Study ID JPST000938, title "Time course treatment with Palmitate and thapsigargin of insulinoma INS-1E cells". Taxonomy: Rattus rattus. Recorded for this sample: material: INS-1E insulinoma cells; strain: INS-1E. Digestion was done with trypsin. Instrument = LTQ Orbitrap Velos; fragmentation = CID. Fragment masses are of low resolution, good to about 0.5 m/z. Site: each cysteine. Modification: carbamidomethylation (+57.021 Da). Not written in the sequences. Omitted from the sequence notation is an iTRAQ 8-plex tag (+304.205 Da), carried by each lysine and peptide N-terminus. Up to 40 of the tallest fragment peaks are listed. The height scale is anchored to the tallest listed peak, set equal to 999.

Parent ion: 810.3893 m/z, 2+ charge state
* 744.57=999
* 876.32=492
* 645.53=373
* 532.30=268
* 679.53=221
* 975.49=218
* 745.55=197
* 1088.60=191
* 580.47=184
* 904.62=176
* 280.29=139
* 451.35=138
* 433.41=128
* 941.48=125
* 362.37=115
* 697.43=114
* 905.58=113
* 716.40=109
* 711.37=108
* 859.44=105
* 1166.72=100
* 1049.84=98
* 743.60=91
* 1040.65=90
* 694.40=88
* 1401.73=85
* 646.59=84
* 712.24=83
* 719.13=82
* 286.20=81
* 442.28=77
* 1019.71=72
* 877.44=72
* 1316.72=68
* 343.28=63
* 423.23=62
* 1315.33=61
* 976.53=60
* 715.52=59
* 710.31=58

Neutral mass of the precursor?
Subtract 1.00728 from the m/z and multiply the result by 2: 1618.764 Da.

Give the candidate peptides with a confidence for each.
GAVLVCDM[Oxidation]SSNF - 99%

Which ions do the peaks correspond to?
280.29 = y2, 716.40 = y6, 876.32 = y7, 975.49 = y8, 1088.60 = y9, 362.37 = b1, 433.41 = b2, 645.53 = b4, 744.57 = b5, 904.62 = b6, 1019.71 = b7, 1166.72 = b8, 859.44 = y7-NH3, 646.59 = b4 M+1, 745.55 = b5 M+1, 877.44 = y7 M+1, 905.58 = b6 M+1, 976.53 = y8 M+1

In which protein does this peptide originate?
Phosphoserine aminotransferase (Psat1, A0A0G2KAC0, Rattus norvegicus), residues 170 to 181.

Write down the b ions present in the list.
b1, b2, b4, b5, b6, b7 and b8.

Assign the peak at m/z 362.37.
The peak at m/z 362.37 belongs to b1, i.e. the first residue (G), charge 1+.

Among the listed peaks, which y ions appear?
y2, y6, y7, y8 and y9.